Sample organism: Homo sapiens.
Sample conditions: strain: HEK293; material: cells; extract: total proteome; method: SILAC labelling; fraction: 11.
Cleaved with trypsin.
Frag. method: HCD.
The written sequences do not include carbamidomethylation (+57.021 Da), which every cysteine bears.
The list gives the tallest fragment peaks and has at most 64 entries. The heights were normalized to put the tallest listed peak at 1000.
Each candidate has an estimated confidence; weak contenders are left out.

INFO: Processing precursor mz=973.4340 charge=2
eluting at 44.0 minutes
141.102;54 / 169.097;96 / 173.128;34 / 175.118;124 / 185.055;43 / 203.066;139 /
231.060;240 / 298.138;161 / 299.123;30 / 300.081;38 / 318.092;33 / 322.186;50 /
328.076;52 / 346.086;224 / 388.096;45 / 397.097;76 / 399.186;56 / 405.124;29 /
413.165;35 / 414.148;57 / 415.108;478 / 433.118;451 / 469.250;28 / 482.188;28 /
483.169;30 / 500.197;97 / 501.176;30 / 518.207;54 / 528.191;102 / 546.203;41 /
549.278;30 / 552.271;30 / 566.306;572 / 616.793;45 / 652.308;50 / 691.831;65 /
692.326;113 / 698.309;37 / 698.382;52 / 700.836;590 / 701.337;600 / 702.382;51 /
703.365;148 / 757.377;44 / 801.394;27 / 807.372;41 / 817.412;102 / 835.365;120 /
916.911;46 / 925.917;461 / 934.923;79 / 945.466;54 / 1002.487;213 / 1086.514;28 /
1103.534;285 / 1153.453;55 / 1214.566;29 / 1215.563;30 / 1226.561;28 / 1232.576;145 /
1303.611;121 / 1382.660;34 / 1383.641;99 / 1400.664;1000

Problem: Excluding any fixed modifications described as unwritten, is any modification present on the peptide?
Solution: No, nothing to report.

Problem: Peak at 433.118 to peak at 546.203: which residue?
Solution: Taking the difference yields 113.085, in agreement with leucine or isoleucine (L/I), residue mass 113.084.

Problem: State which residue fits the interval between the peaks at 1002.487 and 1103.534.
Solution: Subtraction gives 101.047, which matches the residue mass of threonine (T) (101.048).

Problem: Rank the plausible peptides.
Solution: DDDSLPAETGQNHPFFR (very strong, 99%)

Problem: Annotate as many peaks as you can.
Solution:
ion	m/z
internal-PA-CO	141.10
internal-PA	169.10
y1+	175.12
a2+	203.07
b2+	231.06
internal-PAE	298.14
a3+	318.09
y2+	322.19
b3-H2O+	328.08
b3+	346.09
internal-PAET	399.19
a4+	405.12
b4-H2O+	415.11
b4+	433.12
y3+	469.25
a5+	518.21
b5-H2O+	528.19
b5+	546.20
y4-NH3+	549.28
y9++	552.27
y4+	566.31
y10++	616.79
y11++	652.31
y12-H2O++	691.83
y12-NH3++	692.33
y12++	700.84
y12++ iso1	701.34
y5+	703.37
y13++	757.38
y6+	817.41
y7+	945.47
y8+	1002.49
y9-NH3+	1086.51
y9+	1103.53
y10-H2O+	1214.57
y10-H2O+ iso1	1215.56
y10+	1232.58
y11+	1303.61
y12-H2O+	1382.66
y12-NH3+	1383.64
y12+	1400.66

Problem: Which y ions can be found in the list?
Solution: y1, y2, y3, y4, y5, y6, y7, y8, y9, y10, y11, y12 and y13.

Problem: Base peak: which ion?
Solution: The signal at m/z 1400.664 is annotated y12+: the last 12 residues (PAETGQNHPFFR), charge 1+.